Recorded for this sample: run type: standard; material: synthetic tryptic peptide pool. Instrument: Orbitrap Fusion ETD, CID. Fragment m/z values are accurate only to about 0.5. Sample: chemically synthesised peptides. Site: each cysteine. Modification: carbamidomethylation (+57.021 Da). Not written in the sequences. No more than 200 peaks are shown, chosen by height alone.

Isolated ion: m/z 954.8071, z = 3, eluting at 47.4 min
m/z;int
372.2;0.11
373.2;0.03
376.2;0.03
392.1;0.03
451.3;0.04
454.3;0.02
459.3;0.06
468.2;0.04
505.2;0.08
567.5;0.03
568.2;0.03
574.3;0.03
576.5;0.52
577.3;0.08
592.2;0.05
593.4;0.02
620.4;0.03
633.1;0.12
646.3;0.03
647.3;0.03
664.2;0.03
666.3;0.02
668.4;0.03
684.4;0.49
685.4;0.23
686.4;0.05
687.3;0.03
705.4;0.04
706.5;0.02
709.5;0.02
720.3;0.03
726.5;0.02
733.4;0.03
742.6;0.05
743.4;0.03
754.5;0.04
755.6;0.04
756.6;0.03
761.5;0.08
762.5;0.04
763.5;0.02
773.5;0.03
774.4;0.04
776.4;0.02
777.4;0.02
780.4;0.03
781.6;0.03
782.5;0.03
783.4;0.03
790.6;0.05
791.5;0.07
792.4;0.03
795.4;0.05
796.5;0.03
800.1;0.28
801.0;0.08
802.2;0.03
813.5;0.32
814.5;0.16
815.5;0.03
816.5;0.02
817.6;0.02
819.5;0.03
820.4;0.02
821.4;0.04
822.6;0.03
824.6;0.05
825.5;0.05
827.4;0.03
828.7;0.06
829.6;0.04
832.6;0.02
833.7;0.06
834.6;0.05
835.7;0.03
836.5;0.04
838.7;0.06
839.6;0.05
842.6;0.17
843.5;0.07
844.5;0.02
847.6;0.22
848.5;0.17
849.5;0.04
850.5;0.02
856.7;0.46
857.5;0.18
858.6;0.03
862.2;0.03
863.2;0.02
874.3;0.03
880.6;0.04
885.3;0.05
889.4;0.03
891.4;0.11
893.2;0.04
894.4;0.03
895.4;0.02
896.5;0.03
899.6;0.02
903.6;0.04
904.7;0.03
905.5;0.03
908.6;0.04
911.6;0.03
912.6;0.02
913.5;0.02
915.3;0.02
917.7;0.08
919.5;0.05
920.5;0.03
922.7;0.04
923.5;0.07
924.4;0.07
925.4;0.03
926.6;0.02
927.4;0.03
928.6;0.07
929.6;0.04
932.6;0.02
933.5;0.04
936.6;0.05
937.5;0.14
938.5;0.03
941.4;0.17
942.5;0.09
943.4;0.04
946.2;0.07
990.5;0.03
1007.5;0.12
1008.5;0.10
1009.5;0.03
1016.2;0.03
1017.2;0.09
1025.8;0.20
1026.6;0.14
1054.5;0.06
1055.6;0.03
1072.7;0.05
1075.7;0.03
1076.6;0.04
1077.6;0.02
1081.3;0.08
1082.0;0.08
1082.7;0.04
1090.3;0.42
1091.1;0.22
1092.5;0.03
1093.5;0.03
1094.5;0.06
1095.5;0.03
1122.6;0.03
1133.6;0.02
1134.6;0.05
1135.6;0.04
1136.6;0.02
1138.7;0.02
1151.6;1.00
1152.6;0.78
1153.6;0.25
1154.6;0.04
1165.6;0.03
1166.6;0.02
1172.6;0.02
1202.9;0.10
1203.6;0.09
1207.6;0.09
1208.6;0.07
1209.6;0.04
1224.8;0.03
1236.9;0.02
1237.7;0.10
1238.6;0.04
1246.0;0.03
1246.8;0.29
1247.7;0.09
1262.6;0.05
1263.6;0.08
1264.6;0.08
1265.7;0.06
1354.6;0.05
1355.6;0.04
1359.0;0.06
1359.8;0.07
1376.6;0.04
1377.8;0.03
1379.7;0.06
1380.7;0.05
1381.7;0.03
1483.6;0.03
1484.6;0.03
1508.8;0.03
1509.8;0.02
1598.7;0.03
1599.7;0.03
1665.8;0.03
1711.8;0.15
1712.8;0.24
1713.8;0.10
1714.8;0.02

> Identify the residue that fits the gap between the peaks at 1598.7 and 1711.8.
A residue mass of 113.1, that of leucine or isoleucine (L/I), matches the observed gap of 113.1.

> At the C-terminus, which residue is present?
K = lysine.

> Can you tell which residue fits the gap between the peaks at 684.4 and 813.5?
Subtraction gives 129.1, which matches the residue mass of glutamate (E) (129.0).

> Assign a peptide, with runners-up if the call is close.
  ADTKGFCNISLFEDLPLQEPQSPQK	0.99

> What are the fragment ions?
* 372.2 = y_3
* 459.3 = y_4
* 684.4 = y_6
* 813.5 = y_7
* 941.4 = y_8
* 1054.5 = y_9
* 1151.6 = y_10
* 576.5 = y_10++
* 1264.6 = y_11
* 633.1 = y_11++
* 1379.7 = y_12
* 1508.8 = y_13
* 780.4 = b_7
* 1007.5 = b_9
* 1094.5 = b_10
* 1207.6 = b_11
* 1354.6 = b_12
* 1483.6 = b_13
* 1598.7 = b_14
* 800.1 = b_14++
* 1711.8 = b_15
* 856.7 = b_15++
* 1025.8 = b_18++
* 1090.3 = b_19++
* 1202.9 = b_21++
* 847.6 = b_15-H2O++
* 373.2 = y_3 isotope
* 685.4 = y_6 isotope
* 814.5 = y_7 isotope
* 942.5 = y_8 isotope
* 1055.6 = y_9 isotope
* 1095.5 = b_10 isotope
* 1152.6 = y_10 isotope
* 1208.6 = b_11 isotope
* 1265.7 = y_11 isotope
* 1355.6 = b_12 isotope
* 1380.7 = y_12 isotope
* 1484.6 = b_13 isotope
* 1509.8 = y_13 isotope
* 1599.7 = b_14 isotope

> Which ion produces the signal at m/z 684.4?
Ion: y_6. m/z: 684.4. Corresponds to the last 6 residues (PQSPQK), charge 1+.

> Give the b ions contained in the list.
b7, b9, b10, b11, b12, b13, b14, b15, b18, b19 and b21.